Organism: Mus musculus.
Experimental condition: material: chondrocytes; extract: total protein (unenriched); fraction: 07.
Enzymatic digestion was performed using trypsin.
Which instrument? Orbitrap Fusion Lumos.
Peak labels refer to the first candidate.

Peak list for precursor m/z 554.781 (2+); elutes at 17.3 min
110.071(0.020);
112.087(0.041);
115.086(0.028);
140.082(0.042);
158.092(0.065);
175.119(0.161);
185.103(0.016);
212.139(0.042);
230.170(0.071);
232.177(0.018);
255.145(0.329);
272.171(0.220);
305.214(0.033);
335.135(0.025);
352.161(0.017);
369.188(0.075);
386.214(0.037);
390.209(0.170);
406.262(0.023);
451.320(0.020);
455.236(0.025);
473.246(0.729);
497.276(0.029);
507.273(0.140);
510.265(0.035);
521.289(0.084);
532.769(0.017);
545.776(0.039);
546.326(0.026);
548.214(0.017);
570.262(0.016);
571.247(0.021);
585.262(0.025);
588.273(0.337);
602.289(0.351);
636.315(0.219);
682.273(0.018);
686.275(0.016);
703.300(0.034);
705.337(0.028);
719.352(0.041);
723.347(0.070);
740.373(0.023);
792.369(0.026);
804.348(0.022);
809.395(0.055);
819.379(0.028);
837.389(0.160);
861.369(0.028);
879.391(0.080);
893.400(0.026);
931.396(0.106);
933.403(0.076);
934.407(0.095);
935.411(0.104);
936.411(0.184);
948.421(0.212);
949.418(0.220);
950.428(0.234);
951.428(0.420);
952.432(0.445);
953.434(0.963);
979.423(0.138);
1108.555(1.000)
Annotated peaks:
y1: 175.119
y2: 272.171
y3: 386.214
y4: 473.246
y5: 588.273
y6: 703.300
b1: 406.262
b2: 521.289
b3: 636.315
b4: 723.347
b5: 837.389
y1-NH3: 158.092
y2-NH3: 255.145
y3-NH3: 369.188
y4-H2O: 455.236
y5-H2O: 570.262
y5-NH3: 571.247
y6-NH3: 686.275
b4-H2O: 705.337
b5-H2O: 819.379
a5: 809.395
precursor-H2O^2: 545.776
precursor: 1108.555
immonium R-NH3: 112.087
whole tag: 305.214
Rank 1: [+304.2071]-TDDSNPR
Estimated probability: 99%
Other contenders: none
Modified residues: a TMTpro tag on the N-terminus
Elemental formula: C38[13C]7H74N12[15N]2O18
Explained intensity: 46%
Measured neutral mass: 1107.547 Da
Residues whose order the peaks leave open: none